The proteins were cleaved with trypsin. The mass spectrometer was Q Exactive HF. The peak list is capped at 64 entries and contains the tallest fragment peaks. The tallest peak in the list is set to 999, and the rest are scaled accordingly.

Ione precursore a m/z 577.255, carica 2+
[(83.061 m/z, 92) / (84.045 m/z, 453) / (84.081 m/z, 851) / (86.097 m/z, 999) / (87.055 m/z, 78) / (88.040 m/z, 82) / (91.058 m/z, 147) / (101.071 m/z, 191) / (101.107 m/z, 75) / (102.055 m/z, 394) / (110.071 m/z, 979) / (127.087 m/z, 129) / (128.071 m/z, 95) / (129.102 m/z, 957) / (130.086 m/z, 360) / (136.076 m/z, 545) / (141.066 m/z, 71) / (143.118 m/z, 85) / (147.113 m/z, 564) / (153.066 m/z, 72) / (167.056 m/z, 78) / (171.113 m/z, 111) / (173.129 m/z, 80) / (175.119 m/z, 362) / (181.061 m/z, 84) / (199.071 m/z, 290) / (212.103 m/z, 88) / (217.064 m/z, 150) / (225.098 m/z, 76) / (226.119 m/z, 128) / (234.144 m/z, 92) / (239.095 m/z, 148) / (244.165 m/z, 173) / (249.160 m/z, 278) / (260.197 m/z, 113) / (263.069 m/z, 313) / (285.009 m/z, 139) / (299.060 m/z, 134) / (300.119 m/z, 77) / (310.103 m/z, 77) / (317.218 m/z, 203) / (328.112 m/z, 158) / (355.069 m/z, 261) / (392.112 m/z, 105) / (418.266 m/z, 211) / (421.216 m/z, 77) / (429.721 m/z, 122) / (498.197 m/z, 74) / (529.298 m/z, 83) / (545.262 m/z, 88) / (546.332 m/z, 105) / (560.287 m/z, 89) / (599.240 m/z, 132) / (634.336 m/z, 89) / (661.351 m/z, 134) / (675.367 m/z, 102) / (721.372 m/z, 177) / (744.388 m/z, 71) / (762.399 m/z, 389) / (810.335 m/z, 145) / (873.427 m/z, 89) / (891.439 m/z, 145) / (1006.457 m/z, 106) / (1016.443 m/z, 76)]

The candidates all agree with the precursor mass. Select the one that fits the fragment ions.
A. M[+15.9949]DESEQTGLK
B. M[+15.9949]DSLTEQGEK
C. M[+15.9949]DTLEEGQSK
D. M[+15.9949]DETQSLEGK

M[+15.9949]DESEQTGLK, listed as A. The b and y ions that match come to 9 for A, 4 for B, 5 for C and 7 for D.

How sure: secure
Assignments: immonium E-H2O at 84.045, immonium K-NH3 at 84.081, immonium L/I at 86.097, immonium D at 88.040, immonium Q at 101.071, immonium K at 101.107, immonium E at 102.055, y1-H2O at 129.102, y1-NH3 at 130.086, y1 at 147.113, b2-CH4SO at 199.071, y2 at 260.197, b2 at 263.069, y3 at 317.218, b3-CH4SO at 328.112, b3 at 392.112, y4 at 418.266, y5-NH3 at 529.298, y6 at 675.367, y7-H2O at 744.388, y7 at 762.399, y8-H2O at 873.427, y8 at 891.439